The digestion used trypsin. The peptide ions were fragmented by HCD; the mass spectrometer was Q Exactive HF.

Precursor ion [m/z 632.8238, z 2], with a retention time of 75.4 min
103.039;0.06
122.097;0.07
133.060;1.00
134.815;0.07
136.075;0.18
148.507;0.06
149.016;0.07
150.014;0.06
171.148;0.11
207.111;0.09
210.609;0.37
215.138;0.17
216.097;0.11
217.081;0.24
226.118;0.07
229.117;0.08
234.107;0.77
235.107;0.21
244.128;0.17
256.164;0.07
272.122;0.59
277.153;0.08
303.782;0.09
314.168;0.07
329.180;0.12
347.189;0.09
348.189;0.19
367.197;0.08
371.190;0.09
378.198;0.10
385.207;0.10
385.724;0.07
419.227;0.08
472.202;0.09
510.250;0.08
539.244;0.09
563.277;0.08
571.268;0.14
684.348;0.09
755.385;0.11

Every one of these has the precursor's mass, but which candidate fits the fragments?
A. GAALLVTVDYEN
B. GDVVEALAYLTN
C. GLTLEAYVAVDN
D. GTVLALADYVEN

Answer: B (GDVVEALAYLTN).

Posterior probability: 0.99
Explained peaks: 133.060 [y_1], 136.075 [imm. Y], 207.111 [internal AY-CO], 215.138 [internal LT], 216.097 [y_2-H2O], 217.081 [y_2-NH3], 229.117 [internal VE], 234.107 [y_2], 235.107 [internal AY], 244.128 [a_3], 256.164 [internal ALA], 272.122 [b_3], 277.153 [internal YL], 314.168 [internal DVV], 329.180 [y_3-H2O], 347.189 [y_3], 348.189 [internal LAY], 371.190 [b_4], 378.198 [internal YLT], 385.207 [internal EALA], 419.227 [internal ALAY], 510.250 [y_4], 563.277 [y_5-H2O], 571.268 [b_6], 684.348 [b_7], 755.385 [b_8]